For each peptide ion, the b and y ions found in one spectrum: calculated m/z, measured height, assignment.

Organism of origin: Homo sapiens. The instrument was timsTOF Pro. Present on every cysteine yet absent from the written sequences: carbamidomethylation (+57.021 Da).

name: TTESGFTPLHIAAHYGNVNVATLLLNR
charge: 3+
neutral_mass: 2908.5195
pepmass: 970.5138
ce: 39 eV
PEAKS
332.145|76 [b3]
515.330|100 [y4]
732.367|76 [b14++]
792.436|56 [y14++]
800.499|51 [y7]
899.431|52 [b17++]
948.966|83 [b18++]
1013.610|50 [y9]
1093.613|88 [y20++]
1283.743|79 [y12]
END

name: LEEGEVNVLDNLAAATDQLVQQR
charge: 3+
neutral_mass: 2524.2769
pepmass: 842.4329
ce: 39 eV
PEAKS
243.134|23 [b2]
303.178|42 [y2]
386.227|57 [y6++]
431.236|42 [y3]
530.305|100 [y4]
643.389|56 [y5]
657.309|36 [b6]
771.352|46 [b7]
771.447|64 [y6]
828.439|45 [y15++]
870.420|50 [b8]
886.474|42 [y7]
984.529|4 [y18++]
987.522|26 [y8]
1058.559|32 [y9]
1098.531|4 [b10]
1129.596|33 [y10]
1200.633|34 [y11]
1212.574|17 [b11]
1313.717|15 [y12]
1396.695|22 [b13]
1467.733|21 [b14]
END

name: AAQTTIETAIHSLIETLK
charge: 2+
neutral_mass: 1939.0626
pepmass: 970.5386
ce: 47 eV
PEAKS
260.197|42 [y2]
271.140|26 [b3]
372.188|50 [b4]
490.287|37 [y4]
586.320|45 [b6]
603.371|30 [y5]
715.362|35 [b7]
716.455|26 [y6]
803.487|32 [y7]
887.447|26 [b9]
940.546|30 [y8]
1000.531|26 [b10]
1053.630|100 [y9]
1124.667|22 [y10]
1137.590|39 [b11]
1225.715|5 [y11]
1354.758|18 [y12]
END

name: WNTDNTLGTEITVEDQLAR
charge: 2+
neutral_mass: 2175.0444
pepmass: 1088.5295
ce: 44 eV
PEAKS
246.156|26 [y2]
301.130|19 [b2]
359.240|30 [y3]
402.177|40 [b3]
487.299|20 [y4]
517.204|32 [b4]
602.326|30 [y5]
631.247|22 [b5]
731.368|85 [y6]
732.295|17 [b6]
830.437|30 [y7]
845.379|31 [b7]
902.400|29 [b8]
931.484|100 [y8]
1003.448|13 [b9]
1044.568|45 [y9]
1132.491|17 [b10]
1173.611|25 [y10]
1245.575|17 [b11]
1274.659|17 [y11]
1331.680|23 [y12]
1346.622|8 [b12]
1444.764|13 [y13]
1445.691|8 [b13]
1545.812|3 [y14]
1574.733|14 [b14]
1659.855|6 [y15]
END

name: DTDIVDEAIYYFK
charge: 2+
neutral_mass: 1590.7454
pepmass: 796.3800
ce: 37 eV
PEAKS
217.082|82 [b2]
294.181|83 [y2]
332.109|51 [b3]
445.193|72 [b4]
457.245|72 [y3]
544.261|56 [b5]
620.308|51 [y4]
733.392|55 [y5]
788.331|67 [b7]
972.452|52 [b9]
1048.499|100 [y8]
1147.567|20 [y9]
END

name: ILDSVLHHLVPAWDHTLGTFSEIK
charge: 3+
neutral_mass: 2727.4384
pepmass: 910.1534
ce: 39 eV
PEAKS
260.197|65 [y2]
389.239|45 [y3]
458.256|100 [b8++]
476.271|67 [y4]
528.303|7 [b5]
564.332|63 [b10++]
566.803|87 [y10++]
641.387|45 [b6]
648.377|75 [b12++]
717.357|88 [y12++]
778.446|7 [b7]
781.409|64 [y7]
798.930|55 [b14++]
801.402|48 [y14++]
894.493|91 [y8]
995.541|36 [y9]
1028.589|41 [b9]
1044.537|40 [y18++]
1101.079|35 [y19++]
1127.657|28 [b10]
1132.600|78 [y10]
1251.642|47 [y22++]
END

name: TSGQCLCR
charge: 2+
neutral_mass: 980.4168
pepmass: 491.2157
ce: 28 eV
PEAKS
448.234|57 [y3]
608.264|100 [y4]
736.323|99 [y5]
793.344|48 [y6]
880.376|26 [y7]
END

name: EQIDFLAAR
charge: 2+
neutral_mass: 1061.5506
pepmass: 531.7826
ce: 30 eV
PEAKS
246.156|66 [y2]
258.108|60 [b2]
317.193|47 [y3]
430.277|93 [y4]
577.346|51 [y5]
692.373|100 [y6]
805.457|35 [y7]
END

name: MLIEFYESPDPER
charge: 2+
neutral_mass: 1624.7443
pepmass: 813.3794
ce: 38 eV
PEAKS
245.132|51 [b2]
358.216|34 [b3]
401.214|34 [y3]
487.258|33 [b4]
613.294|100 [y5]
634.327|45 [b5]
700.326|49 [y6]
829.369|35 [y7]
992.432|34 [y8]
1139.500|50 [y9]
1268.543|39 [y10]
1381.627|27 [y11]
END

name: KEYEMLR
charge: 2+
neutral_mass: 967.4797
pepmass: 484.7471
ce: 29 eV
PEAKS
288.203|100 [y2]
419.243|57 [y3]
548.286|32 [y4]
550.251|41 [b4]
711.349|50 [y5]
840.392|46 [y6]
END